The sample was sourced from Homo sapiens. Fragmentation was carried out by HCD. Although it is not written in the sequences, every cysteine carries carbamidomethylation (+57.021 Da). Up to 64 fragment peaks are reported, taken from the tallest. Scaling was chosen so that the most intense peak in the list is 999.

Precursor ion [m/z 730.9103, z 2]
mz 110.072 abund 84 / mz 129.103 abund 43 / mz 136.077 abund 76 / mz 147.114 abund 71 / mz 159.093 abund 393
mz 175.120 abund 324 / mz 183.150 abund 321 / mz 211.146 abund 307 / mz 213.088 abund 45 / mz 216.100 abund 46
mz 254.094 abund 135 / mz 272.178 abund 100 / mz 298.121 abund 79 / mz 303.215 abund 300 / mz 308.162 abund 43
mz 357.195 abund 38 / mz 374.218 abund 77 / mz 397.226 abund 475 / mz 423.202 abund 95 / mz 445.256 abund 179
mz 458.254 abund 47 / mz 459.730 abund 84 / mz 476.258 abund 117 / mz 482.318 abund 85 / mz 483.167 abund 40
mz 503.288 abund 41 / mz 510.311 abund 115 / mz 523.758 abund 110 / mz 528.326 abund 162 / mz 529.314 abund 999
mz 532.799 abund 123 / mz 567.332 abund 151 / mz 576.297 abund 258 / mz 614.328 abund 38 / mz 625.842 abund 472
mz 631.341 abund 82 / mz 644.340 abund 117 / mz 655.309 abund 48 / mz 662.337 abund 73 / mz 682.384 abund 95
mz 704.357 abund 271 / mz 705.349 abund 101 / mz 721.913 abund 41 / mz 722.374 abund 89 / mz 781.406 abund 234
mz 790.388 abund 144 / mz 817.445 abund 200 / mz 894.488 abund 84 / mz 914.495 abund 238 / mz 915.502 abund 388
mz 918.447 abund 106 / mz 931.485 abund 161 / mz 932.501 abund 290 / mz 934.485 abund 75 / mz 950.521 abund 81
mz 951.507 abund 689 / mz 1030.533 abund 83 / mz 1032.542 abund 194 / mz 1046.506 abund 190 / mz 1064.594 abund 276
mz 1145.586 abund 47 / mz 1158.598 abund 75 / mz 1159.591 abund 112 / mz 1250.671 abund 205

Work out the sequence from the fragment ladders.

The precursor appears at m/z 730.9103 with charge 2+; its neutral mass is 1459.806 Da.

The y ions, taken from the C-terminus, build up from water plus a proton (19.018):
y1 175.120: +156.102 = R
y2 303.215: +128.095 = K
y4 529.314: +226.099 = a gap consistent with E + P
y5 644.340: +115.026 = D
y6 781.406: +137.066 = H
y7 894.488: +113.082 = L/I
y8 951.507: +57.019 = G
y9 1064.594: +113.087 = L/I
y10 1250.671: +186.077 = W
Subtracting the last y ion from MH+: 210.14 = a gap consistent with L/I + P

b ions, from the N-terminus, starting at a proton (1.007):
b2 211.146: +210.139 = a gap consistent with L/I + P
b3 397.226: +186.080 = W
b4 510.311: +113.085 = L/I
b5 567.332: +57.021 = G
b? 932.501: +365.169 = an unread stretch
b? 1158.598: +226.097 = a gap consistent with E + P
How far from the last b ion to MH+ minus water? 284.20 = a gap consistent with K + R

Together the steps give [gap 210.139]WLGLHD[gap 226.097]KR, with each open stretch written as its mass. Mass does not tell L from I, so L stands for either.

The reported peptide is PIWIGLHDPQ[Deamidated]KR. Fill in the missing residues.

210.139: PI, 210.137 by calculation
226.097: PQ[Deamidated], 226.095 by calculation
Whole peptide: calculated 1459.794 Da, measured 1459.806.

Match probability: 0.99
Assignments:
175.120	y1
303.215	y2
529.314	y4
644.340	y5
781.406	y6
894.488	y7
951.507	y8
476.258	y8++
1064.594	y9
532.799	y9++
1250.671	y10
625.842	y10++
682.384	y11++
211.146	b2
397.226	b3
510.311	b4
567.332	b5
932.501	b8
1158.598	b10
934.485	y8-NH3
914.495	b8-H2O
183.150	a2
482.318	a4
213.088	int DP
357.195	int WIG
423.202	int GLHD
110.072	imm. H
159.093	imm. W